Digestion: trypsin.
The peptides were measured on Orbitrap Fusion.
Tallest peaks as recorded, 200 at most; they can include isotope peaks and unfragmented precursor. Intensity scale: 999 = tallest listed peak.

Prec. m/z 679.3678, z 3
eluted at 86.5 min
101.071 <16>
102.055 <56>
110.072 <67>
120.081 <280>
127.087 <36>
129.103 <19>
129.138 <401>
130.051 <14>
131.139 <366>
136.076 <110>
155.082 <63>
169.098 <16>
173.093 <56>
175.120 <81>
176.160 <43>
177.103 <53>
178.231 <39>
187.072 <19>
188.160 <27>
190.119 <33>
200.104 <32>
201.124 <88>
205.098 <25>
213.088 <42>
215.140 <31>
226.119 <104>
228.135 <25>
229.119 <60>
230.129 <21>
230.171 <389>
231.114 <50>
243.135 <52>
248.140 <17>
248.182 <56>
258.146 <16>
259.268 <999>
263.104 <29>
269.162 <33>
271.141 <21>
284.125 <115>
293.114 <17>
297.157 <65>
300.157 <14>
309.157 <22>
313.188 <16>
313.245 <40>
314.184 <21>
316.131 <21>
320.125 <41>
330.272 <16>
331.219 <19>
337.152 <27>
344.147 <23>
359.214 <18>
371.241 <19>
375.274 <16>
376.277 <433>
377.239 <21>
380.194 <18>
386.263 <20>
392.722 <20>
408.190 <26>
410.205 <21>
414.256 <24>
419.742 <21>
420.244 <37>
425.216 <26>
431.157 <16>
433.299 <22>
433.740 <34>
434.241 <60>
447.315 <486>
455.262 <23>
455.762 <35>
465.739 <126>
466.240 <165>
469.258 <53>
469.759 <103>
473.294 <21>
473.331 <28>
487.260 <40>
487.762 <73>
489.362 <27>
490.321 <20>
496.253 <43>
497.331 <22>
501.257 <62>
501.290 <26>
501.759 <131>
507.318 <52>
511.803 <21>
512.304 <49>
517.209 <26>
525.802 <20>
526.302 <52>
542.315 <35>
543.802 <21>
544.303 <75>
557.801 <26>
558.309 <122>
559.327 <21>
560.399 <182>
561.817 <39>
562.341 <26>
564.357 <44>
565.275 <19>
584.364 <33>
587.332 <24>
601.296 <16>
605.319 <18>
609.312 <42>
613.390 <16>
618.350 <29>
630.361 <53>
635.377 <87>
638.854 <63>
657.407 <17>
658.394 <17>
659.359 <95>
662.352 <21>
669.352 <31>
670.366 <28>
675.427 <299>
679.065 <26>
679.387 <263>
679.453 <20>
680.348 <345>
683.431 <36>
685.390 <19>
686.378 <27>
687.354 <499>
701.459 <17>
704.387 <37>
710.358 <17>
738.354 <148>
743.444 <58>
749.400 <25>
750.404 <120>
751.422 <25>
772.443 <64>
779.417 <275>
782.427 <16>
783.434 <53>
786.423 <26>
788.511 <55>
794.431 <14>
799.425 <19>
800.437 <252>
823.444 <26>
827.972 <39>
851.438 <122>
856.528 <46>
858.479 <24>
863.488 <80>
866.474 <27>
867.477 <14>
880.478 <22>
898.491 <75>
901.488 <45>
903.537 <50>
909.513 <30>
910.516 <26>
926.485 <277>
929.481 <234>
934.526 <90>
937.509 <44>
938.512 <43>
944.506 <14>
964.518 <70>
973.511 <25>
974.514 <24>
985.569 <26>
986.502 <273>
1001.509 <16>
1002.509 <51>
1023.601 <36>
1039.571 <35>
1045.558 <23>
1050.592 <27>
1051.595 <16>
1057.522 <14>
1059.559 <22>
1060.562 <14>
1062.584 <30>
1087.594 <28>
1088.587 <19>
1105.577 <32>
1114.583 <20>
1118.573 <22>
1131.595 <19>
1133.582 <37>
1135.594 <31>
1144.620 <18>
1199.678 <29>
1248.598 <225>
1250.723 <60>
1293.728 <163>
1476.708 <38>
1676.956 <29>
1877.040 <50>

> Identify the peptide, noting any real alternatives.
(tmt)-PSSGEIEGFDIDIAK(tmt)
P(correct): 99%
Other contenders: none

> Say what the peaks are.
mz,ion
102.055,E immonium
120.081,F immonium
129.138,reporter
131.139,reporter
230.171,tag ion
300.157,int. GEI
320.125,int. GFD
344.147,int. DID
376.277,y1
386.263,a2
414.256,b2
447.315,y2
473.294,a3
501.290,b3
525.802,y7++
558.309,b4
560.399,y3
658.394,y4-NH3
659.359,a5
675.427,y4
687.354,b5
772.443,a6
782.427,b6-H2O
788.511,y5
800.437,b6
901.488,a7
903.537,y6
929.481,b7
986.502,b8
1105.577,a9
1133.582,b9
1248.598,b10
1476.708,b12

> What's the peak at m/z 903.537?
The m/z 903.537 peak is y6, meaning the last 6 residues (DIDIAK), charge 1+.

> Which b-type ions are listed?
b2, b3, b4, b5, b6, b7, b8, b9, b10 and b12.

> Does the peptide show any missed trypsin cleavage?
Missed cleavages: none.